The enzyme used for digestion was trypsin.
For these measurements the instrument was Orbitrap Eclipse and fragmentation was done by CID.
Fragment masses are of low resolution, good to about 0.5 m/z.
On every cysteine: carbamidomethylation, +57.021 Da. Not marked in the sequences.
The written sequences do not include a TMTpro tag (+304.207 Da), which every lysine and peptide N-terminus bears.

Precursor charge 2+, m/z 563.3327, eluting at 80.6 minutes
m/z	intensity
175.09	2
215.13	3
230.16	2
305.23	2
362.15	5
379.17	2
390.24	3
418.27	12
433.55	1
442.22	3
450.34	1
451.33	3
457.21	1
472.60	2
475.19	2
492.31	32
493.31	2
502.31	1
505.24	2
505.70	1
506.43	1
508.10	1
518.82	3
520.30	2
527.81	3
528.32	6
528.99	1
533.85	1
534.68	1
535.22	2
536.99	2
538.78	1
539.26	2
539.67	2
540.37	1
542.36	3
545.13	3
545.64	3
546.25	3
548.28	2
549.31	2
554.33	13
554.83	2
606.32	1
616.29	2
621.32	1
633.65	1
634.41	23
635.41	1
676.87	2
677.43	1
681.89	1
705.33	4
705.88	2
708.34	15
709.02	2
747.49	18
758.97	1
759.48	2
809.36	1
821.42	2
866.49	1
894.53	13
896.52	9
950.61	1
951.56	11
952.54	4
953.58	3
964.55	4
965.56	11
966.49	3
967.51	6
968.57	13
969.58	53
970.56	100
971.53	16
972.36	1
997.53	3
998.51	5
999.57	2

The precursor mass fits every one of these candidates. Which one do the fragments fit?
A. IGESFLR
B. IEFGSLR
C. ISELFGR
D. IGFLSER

ISELFGR, candidate C. For the b and y ions, the match counts are 5 for A, 4 for B, 11 for C and 5 for D.

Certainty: 95%
Annotation:
m/z 215.13: y2-NH3
m/z 362.15: y3-NH3
m/z 379.17: y3
m/z 390.24: a1
m/z 418.27: b1
m/z 492.31: y4
m/z 493.31: y4 13C
m/z 554.33: precursor-H2O++
m/z 616.29: b3-H2O
m/z 634.41: b3
m/z 635.41: b3 13C
m/z 708.34: y6
m/z 747.49: b4
m/z 894.53: b5
m/z 951.56: b6
m/z 952.54: b6 13C